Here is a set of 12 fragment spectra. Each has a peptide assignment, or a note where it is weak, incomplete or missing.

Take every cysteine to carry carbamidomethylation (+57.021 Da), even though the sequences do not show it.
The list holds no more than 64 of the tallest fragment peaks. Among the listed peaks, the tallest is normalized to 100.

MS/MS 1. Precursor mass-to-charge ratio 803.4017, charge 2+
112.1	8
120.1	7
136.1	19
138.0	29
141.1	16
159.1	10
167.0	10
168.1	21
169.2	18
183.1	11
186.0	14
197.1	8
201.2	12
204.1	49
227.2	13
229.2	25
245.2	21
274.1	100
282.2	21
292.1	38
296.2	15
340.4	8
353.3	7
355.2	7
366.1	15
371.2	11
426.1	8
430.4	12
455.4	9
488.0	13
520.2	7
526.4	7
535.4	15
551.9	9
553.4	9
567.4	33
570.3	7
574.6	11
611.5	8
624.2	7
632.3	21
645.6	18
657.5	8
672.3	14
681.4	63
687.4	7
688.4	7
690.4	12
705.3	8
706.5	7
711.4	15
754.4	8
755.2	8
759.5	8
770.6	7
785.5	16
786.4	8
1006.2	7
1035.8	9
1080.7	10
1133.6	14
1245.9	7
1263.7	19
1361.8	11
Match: APIAS[Phospho]IHSFELDLL (prob. 0.55); alternatively APIASIHS[Phospho]FELDLL (prob. 0.45)
These differ only in where the modification sits.
Protein match: Protein AF1q (MLLT11, Q13015)
Explained peaks (best match): {"imm(F)": 120.1, "a2": 141.1, "y2-H2O": 227.2, "y2": 245.2, "b3": 282.2, "b4": 353.3, "y4-H2O": 455.4, "b5": 520.2, "b6-H3PO4": 535.4, "b10 2+": 567.4, "b12-H3PO4 2+": 632.3, "b7-H3PO4": 672.3, "b12 2+": 681.4, "b8-H3PO4": 759.5, "b7": 770.6, "b10": 1133.6, "b12-H3PO4": 1263.7, "b12": 1361.8}

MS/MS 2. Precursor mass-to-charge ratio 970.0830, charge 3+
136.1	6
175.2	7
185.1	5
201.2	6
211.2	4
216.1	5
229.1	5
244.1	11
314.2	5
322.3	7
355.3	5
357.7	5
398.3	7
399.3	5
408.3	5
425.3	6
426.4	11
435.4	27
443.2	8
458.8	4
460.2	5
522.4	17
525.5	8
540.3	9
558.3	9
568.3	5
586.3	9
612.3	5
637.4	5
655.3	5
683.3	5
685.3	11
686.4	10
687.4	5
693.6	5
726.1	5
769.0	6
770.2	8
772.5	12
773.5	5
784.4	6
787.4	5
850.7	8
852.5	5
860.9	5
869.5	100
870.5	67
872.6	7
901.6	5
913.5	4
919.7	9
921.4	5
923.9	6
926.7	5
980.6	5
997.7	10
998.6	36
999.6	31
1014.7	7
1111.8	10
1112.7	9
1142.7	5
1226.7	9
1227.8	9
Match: AGSPLCNSNLQDS[Phospho]EEDIEPSYSLFR (prob. 0.98)
PTMs: phosphorylation on S13; Formula: C119H183N32O49PS; Cleavages seen: 16 of 24; Protein match: Rho GTPase-activating protein 35 (ARHGAP35, Q9NRY4); Residues whose order the peaks leave open: A1-S3, P4-L5, N7-S8, N9-L10, D12-E15
Explained peaks: {"imm(Y)": 136.1, "y1": 175.2, "b3": 216.1, "y2": 322.3, "a5": 398.3, "b5-H2O": 408.3, "b5": 426.4, "y3": 435.4, "y4": 522.4, "a6": 558.3, "b6-H2O": 568.3, "b6": 586.3, "y5": 685.3, "y6": 772.5, "y6 13C": 773.5, "b8": 787.4, "y7-NH3": 852.5, "y7": 869.5, "y7 13C": 870.5, "y8-H2O": 980.6, "y8": 998.6, "b10": 1014.7, "y9": 1111.8, "b11": 1142.7, "y10": 1226.7}

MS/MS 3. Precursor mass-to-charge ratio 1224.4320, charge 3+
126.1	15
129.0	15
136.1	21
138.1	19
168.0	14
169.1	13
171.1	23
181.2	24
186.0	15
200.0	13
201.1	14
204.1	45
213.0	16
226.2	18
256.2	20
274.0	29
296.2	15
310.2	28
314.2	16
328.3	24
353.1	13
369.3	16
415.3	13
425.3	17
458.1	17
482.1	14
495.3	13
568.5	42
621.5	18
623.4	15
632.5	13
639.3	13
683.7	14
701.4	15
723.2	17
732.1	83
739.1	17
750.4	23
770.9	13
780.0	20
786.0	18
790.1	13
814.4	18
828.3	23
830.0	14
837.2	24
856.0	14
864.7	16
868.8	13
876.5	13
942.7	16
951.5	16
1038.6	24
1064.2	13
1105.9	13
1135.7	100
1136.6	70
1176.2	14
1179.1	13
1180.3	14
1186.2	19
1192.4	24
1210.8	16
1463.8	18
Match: no reliable match

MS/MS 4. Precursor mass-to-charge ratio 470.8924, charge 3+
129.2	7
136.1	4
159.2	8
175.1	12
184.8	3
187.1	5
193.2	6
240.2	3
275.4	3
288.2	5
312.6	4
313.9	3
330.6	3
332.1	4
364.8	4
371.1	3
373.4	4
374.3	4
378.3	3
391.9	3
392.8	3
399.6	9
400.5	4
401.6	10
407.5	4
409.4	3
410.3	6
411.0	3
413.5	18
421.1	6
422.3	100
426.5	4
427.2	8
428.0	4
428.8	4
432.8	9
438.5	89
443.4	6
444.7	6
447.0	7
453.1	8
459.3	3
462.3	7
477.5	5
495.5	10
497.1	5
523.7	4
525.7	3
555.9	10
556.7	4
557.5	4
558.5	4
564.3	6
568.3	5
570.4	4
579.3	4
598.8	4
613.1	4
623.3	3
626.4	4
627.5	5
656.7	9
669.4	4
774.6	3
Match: no confident match

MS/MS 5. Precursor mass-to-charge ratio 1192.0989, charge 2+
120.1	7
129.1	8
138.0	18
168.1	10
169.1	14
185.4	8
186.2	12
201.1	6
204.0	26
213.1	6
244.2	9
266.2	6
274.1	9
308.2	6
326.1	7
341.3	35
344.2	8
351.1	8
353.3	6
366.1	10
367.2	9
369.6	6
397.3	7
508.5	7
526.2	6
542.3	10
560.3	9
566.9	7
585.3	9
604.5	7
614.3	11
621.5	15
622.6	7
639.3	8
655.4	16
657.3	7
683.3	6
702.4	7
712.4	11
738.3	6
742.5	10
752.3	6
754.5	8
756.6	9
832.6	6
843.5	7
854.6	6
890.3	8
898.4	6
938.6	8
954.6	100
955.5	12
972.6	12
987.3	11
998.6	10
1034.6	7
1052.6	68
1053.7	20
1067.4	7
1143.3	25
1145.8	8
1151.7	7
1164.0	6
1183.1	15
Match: ETLFSPVSIEEVPPRPPS[Phospho]PPK (prob. 0.99)
PTMs: phosphorylation on S18; Formula: C106H168N25O35P; Cleavages seen: 7 of 20; Protein match: Solute carrier family 15 member 2 (SLC15A2, Q16348); Residues whose order the peaks leave open: E1-L3, F4-E11, P13-R15, P20-K21
Explained peaks: {"imm(F)": 120.1, "y1-H2O": 129.1, "b2-H2O": 213.1, "y2": 244.2, "b3-H2O": 326.1, "y3": 341.3, "b3": 344.2, "y4": 508.5, "b5-H2O": 560.3, "y6-H3PO4": 604.5, "b6-H2O": 657.3, "y6": 702.4, "b7-H2O or y14-H3PO4 2+": 756.6, "b8-H2O": 843.5, "y16-H3PO4 2+": 854.6, "y9-H3PO4": 954.6, "y9-H2O": 1034.6, "y9": 1052.6, "parent-H3PO4 2+": 1143.3, "y10": 1151.7, "parent-H2O 2+": 1183.1}

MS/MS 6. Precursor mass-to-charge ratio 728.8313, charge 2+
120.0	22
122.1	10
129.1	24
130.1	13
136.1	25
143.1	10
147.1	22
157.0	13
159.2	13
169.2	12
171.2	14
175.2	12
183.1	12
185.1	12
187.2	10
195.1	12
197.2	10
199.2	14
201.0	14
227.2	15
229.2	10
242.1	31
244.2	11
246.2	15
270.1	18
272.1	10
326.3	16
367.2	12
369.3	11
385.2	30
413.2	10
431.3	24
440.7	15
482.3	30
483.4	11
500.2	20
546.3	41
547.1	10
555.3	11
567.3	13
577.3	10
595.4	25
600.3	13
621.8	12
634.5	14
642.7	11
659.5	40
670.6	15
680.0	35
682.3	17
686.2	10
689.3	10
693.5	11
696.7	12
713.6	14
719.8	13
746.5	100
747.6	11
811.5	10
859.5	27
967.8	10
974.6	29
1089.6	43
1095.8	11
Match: S[Phospho]SLDDLSIDGQVK (prob. 0.55); alternatively SS[Phospho]LDDLSIDGQVK (prob. 0.40)
These differ only in where the modification sits.
Protein match: Monoacylglycerol lipase ABHD6 (ABHD6, Q9BV23)
Explained peaks (best match): {"y1-H2O": 129.1, "y1": 147.1, "b2-H3PO4": 157.0, "y2-NH3": 229.2, "y2": 246.2, "b3-H3PO4": 270.1, "b4-H3PO4": 385.2, "y4-H2O": 413.2, "y4": 431.3, "b5-H3PO4": 500.2, "y5": 546.3, "y5 13C": 547.1, "y6": 659.5, "parent-H3PO4 2+": 680.0, "parent-H2O 2+": 719.8, "y7": 746.5, "y7 13C": 747.6, "y8": 859.5, "y9": 974.6, "y10": 1089.6}

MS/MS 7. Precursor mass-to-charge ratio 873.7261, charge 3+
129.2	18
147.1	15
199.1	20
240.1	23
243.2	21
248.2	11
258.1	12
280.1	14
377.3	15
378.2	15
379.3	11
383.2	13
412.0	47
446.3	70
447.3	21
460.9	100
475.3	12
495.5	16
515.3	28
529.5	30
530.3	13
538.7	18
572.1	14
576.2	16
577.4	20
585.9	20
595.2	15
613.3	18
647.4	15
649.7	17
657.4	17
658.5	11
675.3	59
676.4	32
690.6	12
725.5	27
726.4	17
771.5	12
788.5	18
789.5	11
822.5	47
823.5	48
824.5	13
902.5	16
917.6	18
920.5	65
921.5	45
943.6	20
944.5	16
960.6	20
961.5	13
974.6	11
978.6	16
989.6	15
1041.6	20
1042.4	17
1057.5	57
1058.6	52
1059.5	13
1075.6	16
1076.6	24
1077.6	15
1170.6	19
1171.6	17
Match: TPS[Phospho]PLVLEGTIEQSS[Phospho]PPLS[Phospho]PTTK (prob. 0.70); alternatively T[Phospho]PSPLVLEGTIEQSS[Phospho]PPLS[Phospho]PTTK (prob. 0.15); alternatively TPS[Phospho]PLVLEGTIEQS[Phospho]SPPLS[Phospho]PTTK (prob. 0.10)
These differ only in where the modification sits.
Protein match: Lymphocyte-specific protein 1 (LSP1, P33241)
Explained peaks (best match): {"y1-H2O": 129.2, "y1": 147.1, "b2": 199.1, "y2": 248.2, "y4": 446.3, "y4 13C": 447.3, "y8 2+": 460.9, "y9-H3PO4 2+": 495.5, "y5-H3PO4": 515.3, "b5": 576.2, "b6-H3PO4": 577.4, "b11-H2O 2+": 585.9, "y5-H2O or b11 2+": 595.2, "y5": 613.3, "a6": 647.4, "b6-H2O": 657.4, "b6": 675.3, "b6 13C": 676.4, "y7-H3PO4": 725.5, "y6": 726.4, "b7": 788.5, "b7 13C": 789.5, "y8-H3PO4": 822.5, "y7": 823.5, "y7 13C": 824.5, "b8": 917.6, "y8": 920.5, "y8 13C": 921.5, "b9": 974.6, "y9-H3PO4": 989.6, "b10-H2O": 1057.5, "b10": 1075.6, "y10-H3PO4": 1076.6, "y10-H3PO4 13C": 1077.6, "b11-H2O": 1170.6, "b11-H2O 13C": 1171.6}

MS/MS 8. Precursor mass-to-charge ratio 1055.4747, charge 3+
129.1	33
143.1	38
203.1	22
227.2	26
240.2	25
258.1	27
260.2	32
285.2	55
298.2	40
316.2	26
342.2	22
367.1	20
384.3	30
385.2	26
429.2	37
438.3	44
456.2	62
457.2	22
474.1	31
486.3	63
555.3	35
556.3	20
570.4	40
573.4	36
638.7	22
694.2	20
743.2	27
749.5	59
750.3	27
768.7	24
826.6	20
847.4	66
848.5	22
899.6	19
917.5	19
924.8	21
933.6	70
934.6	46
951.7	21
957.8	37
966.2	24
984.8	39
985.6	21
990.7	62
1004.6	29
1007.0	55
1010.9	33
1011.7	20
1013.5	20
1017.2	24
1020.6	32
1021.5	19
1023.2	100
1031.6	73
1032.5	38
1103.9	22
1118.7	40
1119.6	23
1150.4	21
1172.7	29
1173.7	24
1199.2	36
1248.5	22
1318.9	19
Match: DSISAVSSEKVS[Phospho]PSKS[Phospho]PSLSPSPPS[Phospho]PLEK (prob. 0.98)
PTMs: phosphorylation on S12, phosphorylation on S16 and phosphorylation on S25; Formula: C126H213N32O56P3; Cleavages seen: 12 of 28; Protein match: Microtubule-associated protein 1B (MAP1B, P46821); Residues whose order the peaks leave open: S4-A5, S7-K10, V11-P13, S14-L19, P21-S22, P23-S25, P26-E28
Explained peaks: {"y1-H2O": 129.1, "b2": 203.1, "y2-H2O": 258.1, "b3-H2O": 298.2, "b3": 316.2, "b5": 474.1, "y4": 486.3, "b6-H2O or y5-H3PO4": 555.3, "b6": 573.4, "b15-H3PO4 2+ or y14-H3PO4 2+": 743.2, "y7-H3PO4": 749.5, "b16-H3PO4 2+": 826.6, "y7": 847.4, "y7 13C": 848.5, "y16 2+": 899.6, "y8-NH3": 917.5, "y9-H3PO4": 933.6, "b10": 1004.6, "b28 3+": 1007.0, "y9-H2O": 1013.5, "y28 3+": 1017.2, "y10-H3PO4": 1020.6, "y10-H3PO4 13C": 1021.5, "parent-H3PO4 3+": 1023.2, "y9": 1031.6, "y9 13C": 1032.5, "y10": 1118.7, "y10 13C": 1119.6, "b12-H3PO4": 1172.7, "b12-H3PO4 13C": 1173.7, "b23-H2O 2+": 1199.2}

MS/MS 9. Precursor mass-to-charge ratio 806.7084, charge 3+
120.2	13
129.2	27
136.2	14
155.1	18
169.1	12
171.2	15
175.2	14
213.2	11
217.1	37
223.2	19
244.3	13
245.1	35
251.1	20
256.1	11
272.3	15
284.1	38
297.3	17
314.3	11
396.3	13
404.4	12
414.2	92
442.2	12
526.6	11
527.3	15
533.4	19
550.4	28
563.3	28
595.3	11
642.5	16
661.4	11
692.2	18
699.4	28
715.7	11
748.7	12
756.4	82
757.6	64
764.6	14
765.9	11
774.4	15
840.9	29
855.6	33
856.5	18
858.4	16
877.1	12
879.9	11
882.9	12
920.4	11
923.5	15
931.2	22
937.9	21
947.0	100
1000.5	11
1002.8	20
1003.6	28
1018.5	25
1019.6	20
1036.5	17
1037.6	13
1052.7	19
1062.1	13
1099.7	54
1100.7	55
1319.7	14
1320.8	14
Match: RAS[Phospho]PAPSDSSPGEPFVGGPVSSPR (prob. 0.98)
PTMs: phosphorylation on S3; Formula: C100H157N30O38P; Cleavages seen: 9 of 23; Protein match: PH domain leucine-rich repeat-containing protein phosphatase 1 (PHLPP1, O60346); Residues whose order the peaks leave open: R1-A5, P6-S10, P11-E13, P14-F15, P19-S22
Explained peaks: {"imm(F)": 120.2, "a1": 129.2, "y1": 175.2, "y2": 272.3, "b3-H3PO4": 297.3, "y5-H2O": 527.3, "y11 2+": 550.4, "b5": 563.3, "y6": 642.5, "y14 2+": 692.2, "y7": 699.4, "y8": 756.4, "parent-H3PO4 3+": 774.4, "y9": 855.6, "y9 13C": 856.5, "y18 2+ or b18-H2O 2+": 879.9, "b10-H2O": 1018.5, "b10-H2O 13C": 1019.6, "b10": 1036.5, "b10 13C": 1037.6, "y11": 1099.7, "b13": 1319.7, "b13 13C": 1320.8}

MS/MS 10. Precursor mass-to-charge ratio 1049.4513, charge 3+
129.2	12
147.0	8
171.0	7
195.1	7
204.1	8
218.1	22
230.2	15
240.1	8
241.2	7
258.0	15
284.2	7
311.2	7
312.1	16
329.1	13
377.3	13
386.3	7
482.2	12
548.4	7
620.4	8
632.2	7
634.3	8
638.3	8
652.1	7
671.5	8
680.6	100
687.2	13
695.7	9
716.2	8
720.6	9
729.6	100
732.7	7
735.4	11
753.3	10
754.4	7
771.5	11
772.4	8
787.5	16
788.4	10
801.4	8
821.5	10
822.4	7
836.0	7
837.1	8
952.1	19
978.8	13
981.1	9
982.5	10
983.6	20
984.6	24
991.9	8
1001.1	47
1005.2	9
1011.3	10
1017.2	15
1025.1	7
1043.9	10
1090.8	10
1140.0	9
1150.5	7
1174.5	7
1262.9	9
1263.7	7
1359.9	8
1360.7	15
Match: QEASTGQS[Phospho]PEDHASLAPPLS[Phospho]PDHSSLEAK (prob. 0.45); alternatively QEAS[Phospho]TGQSPEDHASLAPPLS[Phospho]PDHSSLEAK (prob. 0.30); alternatively QEAST[Phospho]GQSPEDHASLAPPLS[Phospho]PDHSSLEAK (prob. 0.10); alternatively QEASTGQSPEDHAS[Phospho]LAPPLS[Phospho]PDHSSLEAK (prob. 0.10)
These differ only in where the modification sits.
Protein match: Nestin (NES, P48681)
Explained peaks (best match): {"y1-H2O": 129.2, "y1": 147.0, "y2": 218.1, "a2": 230.2, "b2-H2O": 240.1, "b2": 258.0, "b3-H2O": 311.2, "b3-NH3": 312.1, "b3": 329.1, "y6": 634.3, "y19-H3PO4 3+": 652.1, "y13-H3PO4 2+ or y12 2+": 680.6, "y14-H3PO4 2+": 716.2, "y13 2+": 729.6, "b14 2+ or y7-H2O": 753.3, "y7": 771.5, "y15 2+": 821.5, "y9": 983.6, "b28 3+": 1001.1, "parent-H3PO4 3+": 1017.2, "parent-H2O 3+": 1043.9, "y21-H3PO4 2+ or y20 2+": 1090.8, "y10": 1150.5, "y12": 1360.7}

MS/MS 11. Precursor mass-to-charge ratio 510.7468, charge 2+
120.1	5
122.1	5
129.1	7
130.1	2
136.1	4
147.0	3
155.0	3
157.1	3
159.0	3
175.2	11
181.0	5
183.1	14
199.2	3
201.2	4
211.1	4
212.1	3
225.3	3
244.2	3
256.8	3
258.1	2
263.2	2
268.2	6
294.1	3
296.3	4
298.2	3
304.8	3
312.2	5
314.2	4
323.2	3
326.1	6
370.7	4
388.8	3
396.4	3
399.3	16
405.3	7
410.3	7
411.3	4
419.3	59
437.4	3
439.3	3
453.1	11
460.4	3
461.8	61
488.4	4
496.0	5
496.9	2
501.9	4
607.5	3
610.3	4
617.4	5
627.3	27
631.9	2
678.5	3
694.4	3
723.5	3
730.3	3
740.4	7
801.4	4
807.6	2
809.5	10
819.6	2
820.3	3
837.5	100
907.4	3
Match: LS[Phospho]LDLSHR (prob. 0.99)
PTMs: phosphorylation on S2; Formula: C40H70N13O16P; Cleavages seen: 6 of 7; Protein match: Disks large homolog 5 (DLG5, Q8TDM6); Residues whose order the peaks leave open: D4-L5
Explained peaks: {"y1": 175.2, "b2-H3PO4": 183.1, "b3-H3PO4": 296.3, "y2": 312.2, "y3": 399.3, "parent-H3PO4 2+": 461.8, "y5-NH3": 610.3, "y5": 627.3, "y6": 740.4, "y7-H3PO4": 809.5, "y7": 907.4}

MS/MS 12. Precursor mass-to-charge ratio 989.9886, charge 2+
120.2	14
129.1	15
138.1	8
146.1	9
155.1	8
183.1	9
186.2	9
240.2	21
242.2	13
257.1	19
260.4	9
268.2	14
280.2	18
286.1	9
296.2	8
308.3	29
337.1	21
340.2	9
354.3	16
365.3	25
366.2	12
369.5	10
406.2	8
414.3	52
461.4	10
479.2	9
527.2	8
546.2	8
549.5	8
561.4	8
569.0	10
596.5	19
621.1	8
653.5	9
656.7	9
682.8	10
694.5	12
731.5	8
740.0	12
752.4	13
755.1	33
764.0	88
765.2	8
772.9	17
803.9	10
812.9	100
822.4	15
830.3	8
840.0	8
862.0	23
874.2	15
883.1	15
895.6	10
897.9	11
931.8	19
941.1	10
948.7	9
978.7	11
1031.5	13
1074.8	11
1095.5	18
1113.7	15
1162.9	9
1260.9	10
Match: QQPPLGPS[Phospho]SSLLS[Phospho]LPGLK (prob. 0.50); alternatively QQPPLGPSS[Phospho]SLLS[Phospho]LPGLK (prob. 0.25); alternatively QQPPLGPSSS[Phospho]LLS[Phospho]LPGLK (prob. 0.20)
These differ only in where the modification sits.
Protein match: TBC1 domain family member 10B (TBC1D10B, Q4KMP7)
Explained peaks (best match): {"y1-H2O": 129.1, "b2-NH3": 240.2, "y2-H2O": 242.2, "b2": 257.1, "y2": 260.4, "b3-NH3": 337.1, "b3": 354.3, "y4": 414.3, "y5": 527.2, "b5-H2O": 546.2, "y6-H3PO4": 596.5, "b6": 621.1, "y6": 694.5, "y16-H3PO4 2+": 812.9, "y16 2+": 862.0, "parent-H3PO4 2+": 941.1}

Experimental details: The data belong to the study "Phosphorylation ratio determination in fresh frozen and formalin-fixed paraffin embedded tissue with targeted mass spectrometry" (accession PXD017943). The sample comes from Homo sapiens. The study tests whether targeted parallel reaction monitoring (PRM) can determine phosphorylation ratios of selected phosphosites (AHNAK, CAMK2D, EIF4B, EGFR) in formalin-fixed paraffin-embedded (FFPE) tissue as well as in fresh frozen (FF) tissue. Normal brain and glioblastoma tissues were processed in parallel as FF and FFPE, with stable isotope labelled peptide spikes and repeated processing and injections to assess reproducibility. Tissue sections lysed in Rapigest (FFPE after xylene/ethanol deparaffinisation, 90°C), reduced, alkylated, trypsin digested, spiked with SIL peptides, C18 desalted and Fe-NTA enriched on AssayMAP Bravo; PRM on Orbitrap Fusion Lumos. The instrument in this experiment was Orbitrap Fusion Lumos. Fragment tolerance: 0.5 m/z.